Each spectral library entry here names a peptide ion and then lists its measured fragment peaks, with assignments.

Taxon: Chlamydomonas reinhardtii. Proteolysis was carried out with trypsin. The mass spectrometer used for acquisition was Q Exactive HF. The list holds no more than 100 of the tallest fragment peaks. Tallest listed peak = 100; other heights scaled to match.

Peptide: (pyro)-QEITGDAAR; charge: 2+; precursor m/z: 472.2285
147.076 49
154.123 2
158.092 5 y1-NH3
159.075 2 int(TG)
167.081 2
175.119 18 y1
187.144 7 int(IT-CO)
195.077 3
197.129 2 int(IT-H2O)
199.181 37
212.227 11
213.087 4 a2
215.139 11 int(IT)
223.071 1 b2-H2O
227.175 70
229.120 9
241.082 7 b2
244.092 4 int(GDA)
246.145 100
248.100 1
256.014 1
256.094 1 int(TGD-H2O)
274.103 5 int(TGD)
281.222 2
286.149 2
295.648 2 y6++
300.167 2 y3-NH3
315.130 1 int(GDAA)
317.193 40 y3
326.172 7 a3
326.243 7
344.636 2
345.986 1
354.166 6 b3
359.230 4
371.150 1
378.929 1
415.197 1 y4-NH3
419.189 1
432.221 13 y4
437.201 5 b4-H2O
442.181 2
442.683 4
455.216 10 b4
463.195 5
489.242 71 y5
502.200 1
507.219 2
546.264 4
556.252 1
572.273 5 y6-H2O
590.289 89 y6
600.272 3
661.356 2
703.372 8 y7
905.436 3
Match probability: 99%

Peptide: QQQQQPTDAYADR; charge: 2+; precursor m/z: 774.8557
175.119 19 y1
204.370 3
212.661 37
216.845 3
231.974 3
240.097 18 b2-NH3
257.124 18 b2
279.330 4
309.117 3
343.209 4
351.128 12
361.180 4 y3
368.155 28 b3-NH3
368.821 3
385.182 10 b3
462.748 12
496.220 11 b4-NH3
511.300 16
557.771 4
595.284 5 y5
625.515 5
669.363 11
678.818 8
707.578 8
713.346 5
731.373 46
756.404 7
860.395 4
890.384 6
908.410 100 y8
924.489 67
1036.457 8 y9
Match probability: 99%

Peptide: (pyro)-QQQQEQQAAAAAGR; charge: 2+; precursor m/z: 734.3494
158.092 7 y1-NH3
175.119 11 y1
212.355 100
232.140 15 y2
240.098 22 b2
242.289 7
258.106 11 int(QE)
303.175 15 y3
311.494 9
343.386 9
368.153 30 b3
374.214 21 y4
441.099 9
445.249 23 y5
496.215 12 b4
516.285 31 y6
625.253 18 b5
676.774 12
715.378 39 y8
723.797 20
725.791 8
826.421 10 y9-NH3
843.431 33 y9
916.142 9
952.411 18 b8
972.473 27 y10
Match probability: 99%